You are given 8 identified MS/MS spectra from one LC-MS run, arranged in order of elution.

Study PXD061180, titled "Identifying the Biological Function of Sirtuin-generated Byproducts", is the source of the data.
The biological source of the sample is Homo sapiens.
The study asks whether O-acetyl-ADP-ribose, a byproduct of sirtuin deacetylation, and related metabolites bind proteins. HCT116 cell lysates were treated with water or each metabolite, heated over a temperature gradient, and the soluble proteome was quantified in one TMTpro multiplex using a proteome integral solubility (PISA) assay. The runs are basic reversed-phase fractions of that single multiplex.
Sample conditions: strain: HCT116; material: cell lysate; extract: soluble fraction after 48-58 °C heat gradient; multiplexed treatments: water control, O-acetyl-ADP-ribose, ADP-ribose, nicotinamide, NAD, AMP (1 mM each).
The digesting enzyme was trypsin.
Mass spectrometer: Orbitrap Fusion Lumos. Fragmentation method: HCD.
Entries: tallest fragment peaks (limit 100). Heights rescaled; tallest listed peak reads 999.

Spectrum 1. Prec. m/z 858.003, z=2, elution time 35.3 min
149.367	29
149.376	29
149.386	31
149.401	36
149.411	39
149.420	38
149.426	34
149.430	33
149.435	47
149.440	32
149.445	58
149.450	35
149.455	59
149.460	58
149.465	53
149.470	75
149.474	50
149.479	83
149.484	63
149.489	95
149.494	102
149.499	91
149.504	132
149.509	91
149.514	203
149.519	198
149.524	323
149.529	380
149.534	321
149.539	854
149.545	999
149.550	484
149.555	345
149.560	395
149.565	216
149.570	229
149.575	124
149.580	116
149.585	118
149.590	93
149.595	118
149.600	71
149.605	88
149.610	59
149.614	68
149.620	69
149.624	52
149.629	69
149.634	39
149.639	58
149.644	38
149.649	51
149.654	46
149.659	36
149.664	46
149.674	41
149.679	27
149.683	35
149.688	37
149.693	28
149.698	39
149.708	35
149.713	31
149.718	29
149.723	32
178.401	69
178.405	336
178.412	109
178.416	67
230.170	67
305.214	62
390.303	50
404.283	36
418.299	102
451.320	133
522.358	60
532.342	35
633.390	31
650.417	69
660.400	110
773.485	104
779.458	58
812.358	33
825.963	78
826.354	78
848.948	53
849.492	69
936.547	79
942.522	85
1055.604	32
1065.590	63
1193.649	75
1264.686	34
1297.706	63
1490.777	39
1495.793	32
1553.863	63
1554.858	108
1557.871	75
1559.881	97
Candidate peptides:
#1 (tmtpro)-INQLYEQAK(tmtpro) - fairly confident, 90%
Modified residues: a TMTpro tag on the N-terminus and a TMTpro tag on K9
Ion assignments: y1 (451.320), y2 (522.358), y3 (650.417), y4 (779.458), y5 (942.522), y6 (1055.604), y8 (1297.706), b1 (418.299), b2 (532.342), b3 (660.400), b4 (773.485), b5 (936.547), b6 (1065.590), b7 (1193.649), b8 (1264.686), y3-NH3 (633.390), a1 (390.303), p-NH3^2 (849.492), tag ion (305.214)

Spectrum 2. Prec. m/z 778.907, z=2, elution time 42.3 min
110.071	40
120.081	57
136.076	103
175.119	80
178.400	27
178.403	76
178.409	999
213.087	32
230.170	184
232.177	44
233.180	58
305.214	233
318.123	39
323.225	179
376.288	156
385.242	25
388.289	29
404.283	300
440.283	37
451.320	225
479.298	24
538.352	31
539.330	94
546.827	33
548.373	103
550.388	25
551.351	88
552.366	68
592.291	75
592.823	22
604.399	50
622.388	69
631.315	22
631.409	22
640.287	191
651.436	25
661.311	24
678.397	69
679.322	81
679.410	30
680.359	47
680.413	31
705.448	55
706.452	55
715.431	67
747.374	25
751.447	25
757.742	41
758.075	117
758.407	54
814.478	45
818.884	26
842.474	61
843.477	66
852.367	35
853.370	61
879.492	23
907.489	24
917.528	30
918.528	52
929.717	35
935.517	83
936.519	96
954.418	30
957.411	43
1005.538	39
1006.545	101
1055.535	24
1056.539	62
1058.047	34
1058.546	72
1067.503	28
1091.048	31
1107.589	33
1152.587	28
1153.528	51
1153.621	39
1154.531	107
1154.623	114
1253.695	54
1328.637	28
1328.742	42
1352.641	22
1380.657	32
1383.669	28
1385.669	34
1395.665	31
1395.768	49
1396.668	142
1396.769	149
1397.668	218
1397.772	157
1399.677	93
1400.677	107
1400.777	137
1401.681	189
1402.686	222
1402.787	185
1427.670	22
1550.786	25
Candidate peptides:
#1 (tmtpro)-VSLTPDFSAC(cam)R - fairly confident, 90%
Modified residues: a TMTpro tag on the N-terminus and carbamidomethylation on C10
Ion assignments: y1 (175.119), y5 (640.287), y7 (852.367), y10 (1153.528), b1 (404.283), b3 (604.399), b4 (705.448), b6 (917.528), y2-NH3 (318.123), a1 (376.288), F immonium (120.081), tag ion (305.214)
Another precursor seems to contribute: (tmtpro)-VFAGYYTK(tmtpro), charge 2, m/z 778.95; its peaks: y1 (451.320), b2 (551.351), y2 (552.366), b3 (622.388), b4 (679.410), y3 (715.431), b5 (842.474), y5 (935.517), b6 (1005.538), y7 (1153.621)

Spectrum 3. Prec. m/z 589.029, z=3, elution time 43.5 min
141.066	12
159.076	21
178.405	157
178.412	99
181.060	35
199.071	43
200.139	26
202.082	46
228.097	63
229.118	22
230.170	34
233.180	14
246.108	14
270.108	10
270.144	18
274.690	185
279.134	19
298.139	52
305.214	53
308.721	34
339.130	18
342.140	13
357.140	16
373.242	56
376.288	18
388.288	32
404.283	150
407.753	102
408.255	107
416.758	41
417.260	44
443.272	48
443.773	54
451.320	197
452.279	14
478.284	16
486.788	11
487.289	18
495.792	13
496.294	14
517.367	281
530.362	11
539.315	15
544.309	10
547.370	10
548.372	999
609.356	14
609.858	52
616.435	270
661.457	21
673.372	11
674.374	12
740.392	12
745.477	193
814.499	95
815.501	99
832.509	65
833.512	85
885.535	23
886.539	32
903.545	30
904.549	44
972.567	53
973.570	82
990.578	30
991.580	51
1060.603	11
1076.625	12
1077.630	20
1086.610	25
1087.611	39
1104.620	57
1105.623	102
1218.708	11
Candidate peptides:
#1 (tmtpro)-VIVESASNIPK(tmtpro) - confident, 99%
Modified residues: a TMTpro tag on the N-terminus and a TMTpro tag on K11
Ion assignments: y1 (451.320), y2 (548.372), y2^2 (274.690), y3 (661.457), b1 (404.283), b2 (517.367), b3 (616.435), b4 (745.477), b5 (832.509), b6 (903.545), b7 (990.578), b8 (1104.620), y2-H2O (530.362), b5-H2O (814.499), b6-H2O (885.535), b7-H2O (972.567), b8-H2O (1086.610), a1 (376.288), a8 (1076.625), int(SA-H2O) (141.066), int(SA) (159.076), int(SN) (202.082), int(SAS-H2O) (228.097), int(VE) (229.118), int(SAS) (246.108), tag ion (305.214), b5-H2O isotope (815.501)

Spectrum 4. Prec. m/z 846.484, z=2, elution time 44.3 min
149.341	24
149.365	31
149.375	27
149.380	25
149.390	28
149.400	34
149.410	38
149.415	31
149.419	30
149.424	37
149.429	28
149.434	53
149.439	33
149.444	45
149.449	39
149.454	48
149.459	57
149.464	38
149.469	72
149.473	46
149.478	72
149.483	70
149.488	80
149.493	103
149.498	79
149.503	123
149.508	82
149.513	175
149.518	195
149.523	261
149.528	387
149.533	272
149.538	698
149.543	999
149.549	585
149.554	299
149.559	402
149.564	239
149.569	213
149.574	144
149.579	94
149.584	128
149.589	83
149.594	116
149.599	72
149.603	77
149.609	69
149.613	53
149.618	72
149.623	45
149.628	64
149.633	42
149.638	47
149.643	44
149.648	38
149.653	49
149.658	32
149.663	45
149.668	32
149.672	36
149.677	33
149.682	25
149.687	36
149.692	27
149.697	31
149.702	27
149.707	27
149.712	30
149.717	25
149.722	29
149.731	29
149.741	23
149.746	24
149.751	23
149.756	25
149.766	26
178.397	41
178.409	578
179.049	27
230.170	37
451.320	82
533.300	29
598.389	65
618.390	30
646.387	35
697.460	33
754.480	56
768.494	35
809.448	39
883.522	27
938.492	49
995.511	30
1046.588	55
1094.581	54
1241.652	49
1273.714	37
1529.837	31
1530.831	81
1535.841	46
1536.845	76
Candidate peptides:
#1 (tmtpro)-NGGIYEGVFK(tmtpro) - fairly confident, 90%
Modified residues: a TMTpro tag on the N-terminus and a TMTpro tag on K10
Ion assignments: y1 (451.320), y2 (598.389), y3 (697.460), y4 (754.480), y5 (883.522), y6 (1046.588), y9 (1273.714), b3 (533.300), b4 (646.387), b5 (809.448), b6 (938.492), b7 (995.511), b8 (1094.581), b9 (1241.652), a4 (618.390)

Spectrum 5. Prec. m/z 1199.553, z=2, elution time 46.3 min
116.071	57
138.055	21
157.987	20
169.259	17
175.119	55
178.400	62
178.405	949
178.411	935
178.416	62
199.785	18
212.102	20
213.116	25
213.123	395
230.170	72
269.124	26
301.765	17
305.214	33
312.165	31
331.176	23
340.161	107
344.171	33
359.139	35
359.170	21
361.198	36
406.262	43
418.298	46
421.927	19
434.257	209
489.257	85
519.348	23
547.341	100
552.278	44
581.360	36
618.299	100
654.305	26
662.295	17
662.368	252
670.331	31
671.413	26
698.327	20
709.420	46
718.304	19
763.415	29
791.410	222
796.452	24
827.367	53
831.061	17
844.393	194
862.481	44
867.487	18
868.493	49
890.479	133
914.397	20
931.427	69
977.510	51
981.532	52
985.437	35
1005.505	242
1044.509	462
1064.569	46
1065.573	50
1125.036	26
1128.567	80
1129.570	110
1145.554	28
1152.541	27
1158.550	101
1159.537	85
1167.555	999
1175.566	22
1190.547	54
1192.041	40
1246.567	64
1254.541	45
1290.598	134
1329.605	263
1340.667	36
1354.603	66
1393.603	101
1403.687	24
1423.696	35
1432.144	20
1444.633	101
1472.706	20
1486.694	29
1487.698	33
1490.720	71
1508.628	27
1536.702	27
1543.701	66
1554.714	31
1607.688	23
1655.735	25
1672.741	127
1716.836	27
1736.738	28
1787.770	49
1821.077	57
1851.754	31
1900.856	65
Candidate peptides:
#1 (tmtpro)-ELDEVDM(ox)SDLSPEEQWR - confident, 99%
Modified residues: a TMTpro tag on the N-terminus and oxidation on M7
Ion assignments: y1 (175.119), y2 (361.198), y3 (489.257), y4 (618.299), y6 (844.393), y7 (931.427), y8 (1044.509), y9 (1159.537), y10 (1246.567), y11 (1393.603), y12 (1508.628), y13 (1607.688), y14 (1736.738), y15 (1851.754), b1 (434.257), b2 (547.341), b3 (662.368), b4 (791.410), b5 (890.479), b6 (1005.505), b7 (1152.541), b9 (1354.603), b11 (1554.714), y2-NH3 (344.171), y6-NH3 (827.367), y7-NH3 (914.397), y11-CH4SO (1329.605), y12-CH4SO (1444.633), y13-CH4SO (1543.701), y14-CH4SO (1672.741), y15-CH4SO (1787.770), y16-CH4SO (1900.856), b8-CH4SO (1175.566), b9-CH4SO (1290.598), b10-CH4SO (1403.687), b11-CH4SO (1490.720), b11-H2O (1536.702), a1 (406.262), a2 (519.348), a4 (763.415), a5 (862.481), a6 (977.510), p-CH4SO^2 (1167.555), p-H2O^2 (1190.547), tag ion (305.214)

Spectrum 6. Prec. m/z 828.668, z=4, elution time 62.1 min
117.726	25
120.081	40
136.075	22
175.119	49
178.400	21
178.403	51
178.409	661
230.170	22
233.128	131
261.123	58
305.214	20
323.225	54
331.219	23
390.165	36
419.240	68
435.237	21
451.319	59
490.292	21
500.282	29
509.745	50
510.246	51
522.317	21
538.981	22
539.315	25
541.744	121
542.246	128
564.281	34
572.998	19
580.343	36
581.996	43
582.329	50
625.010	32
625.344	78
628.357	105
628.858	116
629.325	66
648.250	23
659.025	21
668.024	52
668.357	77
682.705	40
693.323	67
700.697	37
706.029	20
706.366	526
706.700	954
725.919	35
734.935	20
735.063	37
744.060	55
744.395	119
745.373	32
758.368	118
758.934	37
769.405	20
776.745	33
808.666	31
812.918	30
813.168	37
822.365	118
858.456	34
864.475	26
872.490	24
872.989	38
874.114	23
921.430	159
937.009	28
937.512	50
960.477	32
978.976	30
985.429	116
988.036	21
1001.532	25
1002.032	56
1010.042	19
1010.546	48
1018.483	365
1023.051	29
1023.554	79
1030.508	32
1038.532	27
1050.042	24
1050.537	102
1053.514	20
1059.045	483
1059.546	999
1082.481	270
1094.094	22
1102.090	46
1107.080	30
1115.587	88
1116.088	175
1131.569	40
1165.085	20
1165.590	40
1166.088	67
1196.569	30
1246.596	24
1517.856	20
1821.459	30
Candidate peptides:
#1 (tmtpro)-LSRPERPDLVFEEEDLPYEEEIM(ox)R - confident, 99%
Modified residues: a TMTpro tag on the N-terminus and oxidation on M23
Ion assignments: y1 (175.119), y3 (435.237), y4 (564.281), y5 (693.323), y6 (822.365), y7 (985.429), y8 (1082.481), y8^2 (541.744), b3^2 (331.219), b6^2 (522.317), b8^2 (628.357), b8^3 (419.240), b11^3 (538.981), b12^2 (872.490), b12^3 (581.996), b13^2 (937.009), b13^3 (625.010), b14^2 (1001.532), b14^3 (668.024), b15^2 (1059.045), b15^3 (706.366), b16^2 (1115.587), b16^3 (744.060), y4-CH4SO (500.282), y5-CH4SO (629.325), y6-CH4SO (758.368), y7-CH4SO (921.430), y8-CH4SO (1018.483), y8-CH4SO^2 (509.745), y9-CH4SO (1131.569), y10-CH4SO (1246.596), b10-NH3^2 (725.919), b15-H2O^2 (1050.042), b15-NH3^2 (1050.537), b16-NH3^2 (1107.080), int(PYE) (390.165), int(PYEEE) (648.250), F immonium (120.081), Y immonium (136.075), tag ion (305.214), y8-CH4SO^2 isotope (510.246), b11^3 isotope (539.315), y8^2 isotope (542.246), b12^3 isotope (582.329), b8^2 isotope (628.858), b14^3 isotope (668.357), b15^3 isotope (706.700), b16^3 isotope (744.395), b12^2 isotope (872.989), b13^2 isotope (937.512), b14^2 isotope (1002.032), b15^2 isotope (1059.546), b16^2 isotope (1116.088)

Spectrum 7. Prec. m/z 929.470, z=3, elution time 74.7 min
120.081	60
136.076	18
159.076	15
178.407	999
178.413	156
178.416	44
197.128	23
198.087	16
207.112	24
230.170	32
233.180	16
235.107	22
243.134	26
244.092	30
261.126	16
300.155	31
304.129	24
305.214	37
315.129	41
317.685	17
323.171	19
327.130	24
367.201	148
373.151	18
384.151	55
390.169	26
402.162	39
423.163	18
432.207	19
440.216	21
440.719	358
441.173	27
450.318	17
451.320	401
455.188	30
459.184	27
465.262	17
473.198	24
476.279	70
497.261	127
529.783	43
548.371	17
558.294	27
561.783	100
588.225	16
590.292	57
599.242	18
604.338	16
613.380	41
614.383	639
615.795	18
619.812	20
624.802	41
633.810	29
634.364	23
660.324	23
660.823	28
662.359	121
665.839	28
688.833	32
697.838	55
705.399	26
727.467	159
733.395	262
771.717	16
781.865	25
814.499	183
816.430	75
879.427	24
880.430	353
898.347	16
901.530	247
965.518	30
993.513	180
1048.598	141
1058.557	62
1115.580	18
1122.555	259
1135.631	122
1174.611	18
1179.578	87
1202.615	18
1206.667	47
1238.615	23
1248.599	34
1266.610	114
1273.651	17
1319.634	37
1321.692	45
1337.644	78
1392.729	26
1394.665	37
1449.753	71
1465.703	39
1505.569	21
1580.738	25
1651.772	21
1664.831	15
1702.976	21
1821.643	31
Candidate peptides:
#1 (tmtpro)-GNWAM(ox)LEGSAGADASFSSLYK(tmtpro) - confident, 99%
Modified residues: a TMTpro tag on the N-terminus, oxidation on M5 and a TMTpro tag on K21
Ion assignments: y1 (451.320), y2 (614.383), y3 (727.467), y4 (814.499), y5 (901.530), y6 (1048.598), y7 (1135.631), y8 (1206.667), y9 (1321.692), y10 (1392.729), y11 (1449.753), y14 (1664.831), b2 (476.279), b3 (662.359), b4 (733.395), b5 (880.430), b6 (993.513), b7 (1122.555), b8 (1179.578), b9 (1266.610), b10 (1337.644), b11 (1394.665), b12 (1465.703), b13 (1580.738), b14 (1651.772), b5-CH4SO (816.430), b7-CH4SO (1058.557), b8-CH4SO (1115.580), b9-CH4SO (1202.615), b9-H2O (1248.599), b10-CH4SO (1273.651), b10-H2O (1319.634), a3 (634.364), a4 (705.399), a6 (965.518), a9 (1238.615), int(SA) (159.076), int(SF-CO) (207.112), int(SF) (235.107), int(LE) (243.134), int(GAD) (244.092), int(M(ox)L) (261.126), int(LEG) (300.155), int(AGAD) (315.129), int(M(ox)LE) (390.169), F immonium (120.081), Y immonium (136.076), tag ion (305.214)

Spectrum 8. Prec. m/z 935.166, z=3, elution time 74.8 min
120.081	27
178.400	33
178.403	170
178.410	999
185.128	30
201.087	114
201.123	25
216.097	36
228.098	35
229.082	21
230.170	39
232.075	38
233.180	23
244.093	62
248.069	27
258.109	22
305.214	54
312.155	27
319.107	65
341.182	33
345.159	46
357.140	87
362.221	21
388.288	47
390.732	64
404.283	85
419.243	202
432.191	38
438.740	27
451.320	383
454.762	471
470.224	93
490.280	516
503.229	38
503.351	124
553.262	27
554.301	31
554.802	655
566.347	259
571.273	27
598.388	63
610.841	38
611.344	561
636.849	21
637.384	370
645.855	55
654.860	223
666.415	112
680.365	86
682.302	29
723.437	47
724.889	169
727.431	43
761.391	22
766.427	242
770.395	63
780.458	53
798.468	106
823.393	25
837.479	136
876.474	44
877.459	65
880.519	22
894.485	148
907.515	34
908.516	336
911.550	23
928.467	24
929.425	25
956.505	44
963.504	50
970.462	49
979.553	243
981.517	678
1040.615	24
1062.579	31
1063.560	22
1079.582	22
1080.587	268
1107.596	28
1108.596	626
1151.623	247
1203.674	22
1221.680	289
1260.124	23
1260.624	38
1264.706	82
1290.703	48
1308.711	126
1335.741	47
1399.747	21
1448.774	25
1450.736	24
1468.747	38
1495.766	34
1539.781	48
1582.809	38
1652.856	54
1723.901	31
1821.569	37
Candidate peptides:
#1 (tmtpro)-VVYGGGAAEISC(cam)ALAVSQEADK(tmtpro) - confident, 99%
Modified residues: a TMTpro tag on the N-terminus, carbamidomethylation on C12 and a TMTpro tag on K22
Ion assignments: y1 (451.320), y2 (566.347), y3 (637.384), y4 (766.427), y5 (894.485), y6 (981.517), y7 (1080.587), y8 (1151.623), y9 (1264.706), y10 (1335.741), y11 (1495.766), y12 (1582.809), b1 (404.283), b2 (503.351), b3 (666.415), b4 (723.437), b5 (780.458), b6 (837.479), b7 (908.516), b8 (979.553), b9 (1108.596), b10 (1221.680), b11 (1308.711), b12 (1468.747), b13 (1539.781), b14 (1652.856), b15 (1723.901), y5-H2O (876.474), y5-NH3 (877.459), y5-H2O^2 (438.740), y6-H2O (963.504), y7-H2O (1062.579), y7-NH3 (1063.560), b10-H2O (1203.674), b11-H2O (1290.703), b12-H2O (1450.736), a7 (880.519), int(AL) (185.128), int(AE) (201.087), int(IS) (201.123), int(SQ) (216.097), int(C(cam)A) (232.075), int(SC(cam)) (248.069), int(QE) (258.109), int(SC(cam)A) (319.107), int(C(cam)AL) (345.159), int(ISC(cam)A) (432.191), tag ion (305.214)